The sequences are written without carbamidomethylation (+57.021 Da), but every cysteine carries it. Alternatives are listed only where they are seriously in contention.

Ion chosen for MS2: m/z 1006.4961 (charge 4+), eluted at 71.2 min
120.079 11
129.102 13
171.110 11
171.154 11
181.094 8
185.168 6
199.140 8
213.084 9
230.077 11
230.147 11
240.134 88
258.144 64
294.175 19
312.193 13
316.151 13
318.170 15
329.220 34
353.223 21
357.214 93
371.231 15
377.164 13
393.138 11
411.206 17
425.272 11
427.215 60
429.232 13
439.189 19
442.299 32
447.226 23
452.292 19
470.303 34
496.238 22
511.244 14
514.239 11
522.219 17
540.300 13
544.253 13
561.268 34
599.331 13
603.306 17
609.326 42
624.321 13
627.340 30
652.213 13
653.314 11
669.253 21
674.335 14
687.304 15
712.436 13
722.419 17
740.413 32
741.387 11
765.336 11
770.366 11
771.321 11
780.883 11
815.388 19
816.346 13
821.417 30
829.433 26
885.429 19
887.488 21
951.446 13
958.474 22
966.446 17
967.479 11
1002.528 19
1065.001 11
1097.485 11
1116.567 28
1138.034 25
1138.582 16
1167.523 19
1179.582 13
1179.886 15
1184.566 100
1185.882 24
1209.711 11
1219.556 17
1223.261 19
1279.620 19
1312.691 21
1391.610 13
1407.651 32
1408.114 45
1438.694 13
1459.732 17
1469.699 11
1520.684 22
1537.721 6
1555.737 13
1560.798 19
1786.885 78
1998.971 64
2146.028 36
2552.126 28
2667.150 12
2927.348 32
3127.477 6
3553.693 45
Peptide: GTVVIPTLDSLLFDNYEFPDPETFKPEHFLNENGK
Confidence in the match: 0.99
Modified residues: none
Elemental formula: C186H272N42O58
Error: -1.8 ppm
Share of listed intensity explained: 58%
Bond coverage: 23 of 34
Observed mass: 4021.955 Da
Peak identities: y(4) 447.226, y(5) 561.268, y(6) 674.335, y(7) 821.417, y(7)(2+) 411.206, y(8) 958.474, y(9)(2+) 544.253, y(10) 1184.566, y(12) 1459.732, y(13) 1560.798, y(13)(2+) 780.883, y(15) 1786.885, y(16)(2+) 951.446, y(17) 1998.971, y(18) 2146.028, y(19)(2+) 1138.034, y(20)(2+) 1219.556, y(21) 2552.126, y(22) 2667.150, y(23)(2+) 1407.651, y(24) 2927.348, y(26) 3127.477, y(30) 3553.693, b(3) 258.144, b(4) 357.214, b(5) 470.303, b(12) 1209.711, y(1)-H2O 129.102, y(10)-NH3 1167.523, y(15)-NH3(2+) 885.429, y(18)-NH3(2+) 1065.001, y(26)-NH3(2+) 1555.737, b(3)-H2O 240.134, b(5)-H2O 452.292, a(3) 230.147, a(4) 329.220, a(5) 442.299, int DN 230.077, int IPT 312.193, int LDS 316.151, int DNY 393.138, int PTLD 427.215, int LDSL 429.232, immonium F 120.079

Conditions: The proteins underwent trypsin digestion.